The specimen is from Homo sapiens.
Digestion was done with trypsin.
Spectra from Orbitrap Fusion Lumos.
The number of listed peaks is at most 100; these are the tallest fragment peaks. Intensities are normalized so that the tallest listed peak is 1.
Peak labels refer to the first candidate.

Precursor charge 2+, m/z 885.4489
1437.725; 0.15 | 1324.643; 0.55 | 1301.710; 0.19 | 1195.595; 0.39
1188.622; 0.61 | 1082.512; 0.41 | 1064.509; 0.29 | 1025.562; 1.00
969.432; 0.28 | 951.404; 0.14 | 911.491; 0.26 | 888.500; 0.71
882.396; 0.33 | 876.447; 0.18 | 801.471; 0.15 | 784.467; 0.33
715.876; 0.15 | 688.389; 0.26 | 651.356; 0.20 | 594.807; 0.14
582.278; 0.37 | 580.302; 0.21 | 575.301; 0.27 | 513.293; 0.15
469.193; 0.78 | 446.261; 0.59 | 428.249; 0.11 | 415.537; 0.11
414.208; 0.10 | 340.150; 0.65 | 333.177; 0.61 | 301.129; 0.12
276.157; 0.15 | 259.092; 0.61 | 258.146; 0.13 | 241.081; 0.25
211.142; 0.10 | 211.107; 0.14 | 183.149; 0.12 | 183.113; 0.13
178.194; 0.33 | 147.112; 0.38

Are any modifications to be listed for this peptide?
Yes. Present: cyclisation to pyroglutamate on the N-terminus.

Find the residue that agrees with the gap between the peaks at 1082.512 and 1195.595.
Delta = 113.083; match: leucine or isoleucine (L/I) (residue mass 113.084).

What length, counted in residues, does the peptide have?
The peptide is 15 residues long.

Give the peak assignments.
y1: 147.112
a2: 183.113
b2: 211.107
internal EE-H2O: 241.081
y2-H2O: 258.146
internal EE: 259.092
y2: 276.157
internal YH: 301.129
y3: 333.177
b3: 340.150
y4-H2O: 428.249
y4: 446.261
b4: 469.193
y5: 575.301
b5: 582.278
y10 2+: 594.807
y11 2+: 651.356
y6: 688.389
y12 2+: 715.876
y7: 801.471
prec-H2O 2+: 876.447
b7: 882.396
y8: 888.500
b8: 969.432
y9: 1025.562
b9-H2O: 1064.509
b9: 1082.512
y10: 1188.622
b10: 1195.595
y11: 1301.710
b11: 1324.643
b12: 1437.725

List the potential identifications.
1) [-17.0265]-QVEELYHSLLELGEK 0.99

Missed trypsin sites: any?
The peptide contains none.

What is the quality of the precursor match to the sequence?
The theoretical value, m/z 885.4514, yields a relative error of -2.9 ppm.